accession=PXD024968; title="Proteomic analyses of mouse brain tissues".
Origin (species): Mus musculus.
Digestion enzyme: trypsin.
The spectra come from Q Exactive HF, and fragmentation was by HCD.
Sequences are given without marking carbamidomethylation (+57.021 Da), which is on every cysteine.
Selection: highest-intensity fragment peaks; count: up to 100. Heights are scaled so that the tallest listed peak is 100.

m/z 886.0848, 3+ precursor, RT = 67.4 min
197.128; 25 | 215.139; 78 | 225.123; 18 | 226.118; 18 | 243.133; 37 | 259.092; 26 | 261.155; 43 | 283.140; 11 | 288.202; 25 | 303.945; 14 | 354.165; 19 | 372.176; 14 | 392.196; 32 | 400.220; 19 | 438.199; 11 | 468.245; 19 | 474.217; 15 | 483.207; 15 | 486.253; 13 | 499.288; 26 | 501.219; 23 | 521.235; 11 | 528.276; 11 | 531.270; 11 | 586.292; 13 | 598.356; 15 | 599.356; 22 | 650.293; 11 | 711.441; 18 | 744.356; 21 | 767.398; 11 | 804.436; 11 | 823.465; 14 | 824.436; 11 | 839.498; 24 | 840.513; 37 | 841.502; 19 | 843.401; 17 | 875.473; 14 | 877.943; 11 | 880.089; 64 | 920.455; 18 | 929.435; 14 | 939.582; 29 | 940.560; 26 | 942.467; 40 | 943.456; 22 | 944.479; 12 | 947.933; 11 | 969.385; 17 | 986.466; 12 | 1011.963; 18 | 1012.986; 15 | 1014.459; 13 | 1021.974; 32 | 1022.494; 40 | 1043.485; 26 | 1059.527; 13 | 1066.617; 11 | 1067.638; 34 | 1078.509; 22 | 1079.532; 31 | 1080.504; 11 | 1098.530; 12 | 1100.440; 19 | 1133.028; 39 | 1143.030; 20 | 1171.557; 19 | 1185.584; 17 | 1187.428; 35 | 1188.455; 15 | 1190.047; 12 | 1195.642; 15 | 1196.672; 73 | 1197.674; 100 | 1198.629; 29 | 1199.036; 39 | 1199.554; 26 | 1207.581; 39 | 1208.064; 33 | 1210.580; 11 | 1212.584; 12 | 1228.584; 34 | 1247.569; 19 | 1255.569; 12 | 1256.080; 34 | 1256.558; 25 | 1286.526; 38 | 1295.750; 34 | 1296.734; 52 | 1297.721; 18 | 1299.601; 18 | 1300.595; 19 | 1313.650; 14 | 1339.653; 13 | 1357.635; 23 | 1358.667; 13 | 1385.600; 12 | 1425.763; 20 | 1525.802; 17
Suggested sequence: unassigned
Observed mass: 2655.233 Da